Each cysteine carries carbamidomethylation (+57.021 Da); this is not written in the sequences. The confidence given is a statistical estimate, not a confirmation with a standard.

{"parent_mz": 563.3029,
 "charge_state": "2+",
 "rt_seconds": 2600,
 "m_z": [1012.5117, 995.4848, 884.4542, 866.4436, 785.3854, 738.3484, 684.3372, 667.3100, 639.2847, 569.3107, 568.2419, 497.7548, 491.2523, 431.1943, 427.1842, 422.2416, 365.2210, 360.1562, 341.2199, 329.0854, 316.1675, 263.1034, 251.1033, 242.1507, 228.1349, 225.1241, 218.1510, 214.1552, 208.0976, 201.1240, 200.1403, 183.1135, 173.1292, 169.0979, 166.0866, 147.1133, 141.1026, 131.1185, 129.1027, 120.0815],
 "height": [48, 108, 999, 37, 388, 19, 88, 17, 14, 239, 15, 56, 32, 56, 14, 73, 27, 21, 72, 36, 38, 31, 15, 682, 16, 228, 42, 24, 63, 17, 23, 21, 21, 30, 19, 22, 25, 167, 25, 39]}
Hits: {"IQVTDFGFAK": 0.70, "LQVTDFGFAK": 0.30}
The I/L forms fit the peaks equally well.
Neutral mass: 1124.591 Da
Peak annotations, assuming the first: immonium F 120.0815, y1-H2O+ 129.1027, y1+ 147.1133, y2-H2O+ 200.1403, y2-NH3+ 201.1240, a2+ 214.1552, y2+ 218.1510, b2-NH3+ 225.1241, int QV 228.1349, b2+ 242.1507, int DF 263.1034, b3+ 341.2199, y3+ 365.2210, y4+ 422.2416, y9-H2O++ 497.7548, y5+ 569.3107, y6-NH3+ 667.3100, y6+ 684.3372, y7+ 785.3854, y8-H2O+ 866.4436, y8+ 884.4542, y9-NH3+ 995.4848, y9+ 1012.5117

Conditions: Organism(s): Homo sapiens. Precursors were fragmented using HCD.